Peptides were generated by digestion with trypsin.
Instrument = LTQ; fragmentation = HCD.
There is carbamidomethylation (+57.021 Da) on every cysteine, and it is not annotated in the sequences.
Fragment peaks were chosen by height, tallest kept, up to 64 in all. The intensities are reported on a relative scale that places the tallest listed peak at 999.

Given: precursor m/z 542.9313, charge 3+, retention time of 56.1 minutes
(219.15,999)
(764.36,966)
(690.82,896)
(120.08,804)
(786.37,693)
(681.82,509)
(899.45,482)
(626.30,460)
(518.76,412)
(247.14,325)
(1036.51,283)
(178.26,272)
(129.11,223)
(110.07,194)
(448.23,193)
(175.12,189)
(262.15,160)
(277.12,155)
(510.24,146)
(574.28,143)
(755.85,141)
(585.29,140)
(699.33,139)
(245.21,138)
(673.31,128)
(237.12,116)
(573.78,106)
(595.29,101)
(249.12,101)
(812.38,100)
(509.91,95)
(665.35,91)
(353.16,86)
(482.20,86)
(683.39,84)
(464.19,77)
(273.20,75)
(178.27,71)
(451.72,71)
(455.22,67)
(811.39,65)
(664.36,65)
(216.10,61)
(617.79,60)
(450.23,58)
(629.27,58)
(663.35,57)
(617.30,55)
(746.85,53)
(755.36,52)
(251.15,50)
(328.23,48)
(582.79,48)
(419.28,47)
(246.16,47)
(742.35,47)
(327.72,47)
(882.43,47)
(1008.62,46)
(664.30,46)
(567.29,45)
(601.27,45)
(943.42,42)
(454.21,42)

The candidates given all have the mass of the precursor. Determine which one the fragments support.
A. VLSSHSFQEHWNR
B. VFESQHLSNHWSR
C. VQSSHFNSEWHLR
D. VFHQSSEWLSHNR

B (VFESQHLSNHWSR).

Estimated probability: 0.99
Explained peaks:
  110.07 Imm-H
  120.08 Imm-F
  175.12 y1
  216.10 SQ internal
  219.15 a2
  247.14 b2
  249.12 FE-CO internal
  251.15 HL internal
  262.15 y2
  277.12 FE internal
  353.16 SQH internal
  448.23 y3
  450.23 y7^2
  482.20 ESQH internal
  509.91 y12^3
  510.24 y8-NH3^2
  518.76 y8^2
  573.78 y9-H2O^2
  574.28 y9-NH3^2
  582.79 y9^2
  585.29 y4
  617.30 y10-H2O^2
  617.79 y10-NH3^2
  626.30 y10^2
  681.82 y11-H2O^2
  690.82 y11^2
  699.33 y5
  755.36 y12-H2O^2
  755.85 y12-NH3^2
  764.36 y12^2
  786.37 y6
  882.43 y7-NH3
  899.45 y7
  1036.51 y8